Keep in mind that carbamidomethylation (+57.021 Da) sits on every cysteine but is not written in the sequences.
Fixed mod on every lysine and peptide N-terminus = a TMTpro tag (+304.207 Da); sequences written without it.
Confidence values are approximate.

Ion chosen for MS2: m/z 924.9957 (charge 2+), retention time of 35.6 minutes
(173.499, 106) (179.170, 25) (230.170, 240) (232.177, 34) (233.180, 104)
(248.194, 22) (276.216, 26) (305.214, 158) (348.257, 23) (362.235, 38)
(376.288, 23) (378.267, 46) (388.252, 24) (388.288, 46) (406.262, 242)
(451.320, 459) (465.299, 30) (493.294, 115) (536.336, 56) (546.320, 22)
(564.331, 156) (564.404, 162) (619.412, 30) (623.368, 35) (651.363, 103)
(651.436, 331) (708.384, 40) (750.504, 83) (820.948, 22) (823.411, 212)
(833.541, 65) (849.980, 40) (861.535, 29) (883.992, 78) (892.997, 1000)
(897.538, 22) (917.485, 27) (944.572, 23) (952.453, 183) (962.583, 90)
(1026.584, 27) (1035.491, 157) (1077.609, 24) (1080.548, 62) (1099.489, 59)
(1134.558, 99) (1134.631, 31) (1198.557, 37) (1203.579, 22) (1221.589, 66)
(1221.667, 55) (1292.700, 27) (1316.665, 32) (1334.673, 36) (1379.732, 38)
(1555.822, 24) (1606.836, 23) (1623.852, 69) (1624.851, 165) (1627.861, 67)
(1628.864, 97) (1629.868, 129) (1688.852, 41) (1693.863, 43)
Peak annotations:
451.32,y(1) +K
564.40,y(2) +I
651.44,y(3) +S
750.50,y(4) +V
1026.58,y(6) +M(+15.99)E
823.41,b(5)
1099.49,b(7) +M(+15.99)E
1198.56,b(8) +V
861.54,y(5)-H2O
962.58,y(6)-CH4SO
1035.49,b(7)-CH4SO
1134.56,b(8)-CH4SO
1221.59,b(9)-CH4SO
1334.67,b(10)-CH4SO
493.29,a(2)
893.00,prec-CH4SO++
305.21,whole tag
Top hit: DTTNSM(+15.99)EVSIK, probability 0.50; or DTTNSM(+15.99)VESIK, probability 0.25
Precursor neutral mass: 1847.977 Da

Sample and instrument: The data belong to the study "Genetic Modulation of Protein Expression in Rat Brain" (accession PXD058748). The sample derives from Rattus norvegicus. Conditions of this sample: material: whole brain. The peptides come from proteins digested with trypsin. The measurements used Orbitrap Fusion as the mass spectrometer and HCD for fragmentation.